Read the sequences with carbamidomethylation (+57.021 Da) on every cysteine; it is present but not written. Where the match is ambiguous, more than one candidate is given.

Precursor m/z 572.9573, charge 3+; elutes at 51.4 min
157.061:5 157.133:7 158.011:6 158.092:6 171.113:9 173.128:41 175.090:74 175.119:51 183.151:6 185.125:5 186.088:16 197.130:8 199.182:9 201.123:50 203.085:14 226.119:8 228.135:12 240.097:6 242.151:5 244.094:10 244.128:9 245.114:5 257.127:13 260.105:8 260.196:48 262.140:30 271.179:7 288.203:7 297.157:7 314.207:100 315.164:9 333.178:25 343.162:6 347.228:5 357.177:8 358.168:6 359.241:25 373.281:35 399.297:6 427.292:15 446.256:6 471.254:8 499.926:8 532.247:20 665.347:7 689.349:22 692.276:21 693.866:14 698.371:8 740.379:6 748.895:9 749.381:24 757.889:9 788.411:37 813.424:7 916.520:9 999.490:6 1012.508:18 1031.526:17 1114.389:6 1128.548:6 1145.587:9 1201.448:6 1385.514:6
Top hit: AMQGALNDKVNEIADK
ID confidence: 0.99
Could also be: n/a
Matched intensity: 35% | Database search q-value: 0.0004 | Source protein: sn-glycerol-3-phosphate-binding periplasmic protein UgpB (ugpB, Q1LLP2) | Measured neutral mass: 1715.850 Da | Peptide ends: one end was not made by the enzyme
Marked peaks: y2 = 262.140, y3 = 333.178, y4 = 446.256, y6 = 689.349, y7 = 788.411, y8 = 916.520, y9 = 1031.526, y10 = 1145.587, y12^2 = 665.347, y13^2 = 693.866, y14^2 = 757.889, b2 = 203.085, y2-H2O = 244.128, y2-NH3 = 245.114, y3-H2O = 315.164, y10-NH3 = 1128.548, y14-H2O^2 = 748.895, y14-NH3^2 = 749.381, a2 = 175.090, GAL internal = 242.151, LND internal = 343.162, NEI internal = 357.177, LNDK internal = 471.254

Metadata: The material is from Cupriavidus metallidurans CH34. Sample conditions: medium: Tris-buffered mineral salt medium with sodium gluconate. Digestion protease: trypsin. Precursors were fragmented using HCD; instrument: Orbitrap Exploris 480.